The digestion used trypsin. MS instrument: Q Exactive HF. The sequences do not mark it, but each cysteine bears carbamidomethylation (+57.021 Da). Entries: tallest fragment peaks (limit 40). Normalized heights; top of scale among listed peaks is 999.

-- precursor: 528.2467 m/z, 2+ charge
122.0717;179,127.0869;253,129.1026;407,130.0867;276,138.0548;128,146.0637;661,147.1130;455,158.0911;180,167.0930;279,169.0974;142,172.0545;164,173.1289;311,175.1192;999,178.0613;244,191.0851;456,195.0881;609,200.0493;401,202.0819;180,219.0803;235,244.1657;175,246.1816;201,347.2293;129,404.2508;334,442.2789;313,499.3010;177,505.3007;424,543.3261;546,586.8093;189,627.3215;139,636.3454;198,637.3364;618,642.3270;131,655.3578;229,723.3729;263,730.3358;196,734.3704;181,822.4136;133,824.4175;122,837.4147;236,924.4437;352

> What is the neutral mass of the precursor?
Mass (neutral) 1054.479 Da, computed as (m/z − 1.00728) × 2.

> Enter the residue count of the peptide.
Peptide length = 10 residues.

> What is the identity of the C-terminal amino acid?
Lysine, written K.

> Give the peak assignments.
y1	147.1130
y2	246.1816
y3	347.2293
y4	404.2508
y5	505.3007
y6	636.3454
y7	723.3729
y8	837.4147
y9	924.4437
b2	219.0803
y1-H2O	129.1026
y1-NH3	130.0867
a2	191.0851

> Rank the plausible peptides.
1. MSNSMTGTVK [0.99]

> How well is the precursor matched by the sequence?
The m/z should be 528.2466 in theory, so the error is +0.1 ppm.